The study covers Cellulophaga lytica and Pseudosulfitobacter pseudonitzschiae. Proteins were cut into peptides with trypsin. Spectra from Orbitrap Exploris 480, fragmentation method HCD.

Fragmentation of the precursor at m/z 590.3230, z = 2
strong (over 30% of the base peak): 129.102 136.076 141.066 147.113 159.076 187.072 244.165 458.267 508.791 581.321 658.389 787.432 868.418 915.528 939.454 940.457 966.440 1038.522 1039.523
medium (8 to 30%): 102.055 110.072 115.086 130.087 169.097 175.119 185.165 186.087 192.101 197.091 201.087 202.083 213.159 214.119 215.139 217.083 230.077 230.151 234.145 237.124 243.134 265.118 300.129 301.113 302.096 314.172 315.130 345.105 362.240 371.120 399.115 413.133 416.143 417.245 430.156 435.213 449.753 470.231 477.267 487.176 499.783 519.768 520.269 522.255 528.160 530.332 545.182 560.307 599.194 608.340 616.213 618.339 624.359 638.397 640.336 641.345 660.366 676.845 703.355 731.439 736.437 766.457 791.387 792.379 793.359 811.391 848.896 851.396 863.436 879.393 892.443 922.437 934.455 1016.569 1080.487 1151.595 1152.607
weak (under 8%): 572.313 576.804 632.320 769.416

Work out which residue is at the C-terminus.
Arginine (R)

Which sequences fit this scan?
YTKEQLLER, 0.99

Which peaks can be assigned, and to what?
Imm-E = 102.055, Imm-Y = 136.076, y1 = 175.119, a2 = 237.124, b2 = 265.118, y3 = 417.245, y7-NH3++ = 449.753, y7++ = 458.267, y8-H2O++ = 499.783, y8++ = 508.791, b4 = 522.255, y4 = 530.332, p-H2O++ = 581.321, y5 = 658.389, y6-H2O = 769.416, y6 = 787.432, y7 = 915.528, y8 = 1016.569
Further peaks fit a co-eluting peptide: ADDNAEIVAGGNYDKSK (3+, m/z 589.61): y1 = 147.113, b2 = 187.072, y2 = 234.145, b3 = 302.096, y3 = 362.240, b4 = 416.143, y4 = 477.267, b5 = 487.176, y7 = 811.391, y8 = 868.418, y9 = 939.454, y10 = 1038.522